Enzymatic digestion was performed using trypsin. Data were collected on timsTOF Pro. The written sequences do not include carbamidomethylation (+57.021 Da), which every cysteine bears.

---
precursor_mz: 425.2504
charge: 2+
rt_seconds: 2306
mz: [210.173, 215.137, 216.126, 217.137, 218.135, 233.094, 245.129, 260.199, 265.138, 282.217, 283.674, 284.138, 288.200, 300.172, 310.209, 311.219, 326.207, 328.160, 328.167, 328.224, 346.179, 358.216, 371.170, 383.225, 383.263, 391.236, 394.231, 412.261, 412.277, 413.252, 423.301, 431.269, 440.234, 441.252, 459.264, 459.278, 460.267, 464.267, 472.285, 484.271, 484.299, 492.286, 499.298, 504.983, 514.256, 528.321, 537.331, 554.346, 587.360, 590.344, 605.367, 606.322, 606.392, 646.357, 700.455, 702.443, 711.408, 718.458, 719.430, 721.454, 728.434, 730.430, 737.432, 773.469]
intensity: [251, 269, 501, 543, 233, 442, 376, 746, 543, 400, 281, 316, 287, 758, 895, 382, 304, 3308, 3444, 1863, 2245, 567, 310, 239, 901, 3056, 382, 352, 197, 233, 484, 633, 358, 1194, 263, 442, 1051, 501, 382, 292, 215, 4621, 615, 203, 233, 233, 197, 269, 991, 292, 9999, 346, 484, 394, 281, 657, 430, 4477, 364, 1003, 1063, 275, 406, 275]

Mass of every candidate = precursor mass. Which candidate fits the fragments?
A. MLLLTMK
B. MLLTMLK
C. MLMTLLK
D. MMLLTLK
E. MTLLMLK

Choose B, MLLTMLK.

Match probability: 0.99
Peak annotations:
int LT 215.14
a2+ 217.14
int TM 233.09
b2+ 245.13
y2+ 260.20
int LTM-H2O 328.17
int LLT 328.22
int LTM 346.18
b3+ 358.22
y3+ 391.24
a4+ 431.27
b4-H2O+ 441.25
b4+ 459.26
y4+ 492.29
y5-H2O+ 587.36
y5+ 605.37
y6-H2O+ 700.46
y6+ 718.46